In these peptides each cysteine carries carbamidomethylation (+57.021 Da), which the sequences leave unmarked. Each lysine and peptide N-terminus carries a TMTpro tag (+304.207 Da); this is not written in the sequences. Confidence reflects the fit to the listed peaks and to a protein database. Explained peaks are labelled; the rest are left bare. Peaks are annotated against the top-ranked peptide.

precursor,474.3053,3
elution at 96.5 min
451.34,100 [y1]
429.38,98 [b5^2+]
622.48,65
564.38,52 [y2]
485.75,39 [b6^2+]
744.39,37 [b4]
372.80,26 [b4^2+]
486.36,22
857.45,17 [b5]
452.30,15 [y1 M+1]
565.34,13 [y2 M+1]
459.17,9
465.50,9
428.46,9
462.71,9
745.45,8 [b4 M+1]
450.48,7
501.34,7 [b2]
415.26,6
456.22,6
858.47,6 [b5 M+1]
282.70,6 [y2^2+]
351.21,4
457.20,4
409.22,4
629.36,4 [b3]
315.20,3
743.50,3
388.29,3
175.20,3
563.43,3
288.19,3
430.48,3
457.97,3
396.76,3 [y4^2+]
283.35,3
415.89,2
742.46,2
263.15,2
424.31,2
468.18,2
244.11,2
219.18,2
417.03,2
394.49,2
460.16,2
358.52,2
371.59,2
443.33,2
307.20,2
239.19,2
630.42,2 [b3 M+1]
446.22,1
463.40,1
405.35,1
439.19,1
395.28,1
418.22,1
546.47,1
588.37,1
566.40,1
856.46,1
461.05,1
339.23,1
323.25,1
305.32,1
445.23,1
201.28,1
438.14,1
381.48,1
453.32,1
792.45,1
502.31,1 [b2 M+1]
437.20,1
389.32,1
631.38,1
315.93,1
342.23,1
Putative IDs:
- PVQDLIK	80%
Observed mass: 1419.894 Da

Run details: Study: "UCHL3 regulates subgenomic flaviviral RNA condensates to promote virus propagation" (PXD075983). Organism: Homo sapiens. Sample conditions: strain: HEK293; material: streptavidin pulldown of cell lysate; extract: biotinylated proteins (BASU proximity labelling, streptavidin enrichment); mixed conditions: ZIKV sfRNA-BoxB or control RNA motif, Zika virus or mock infection. Enzyme: trypsin. Fragmentation by CID; spectra measured on Q Exactive HF. Fragments were measured at unit resolution, so match them within 0.5 m/z.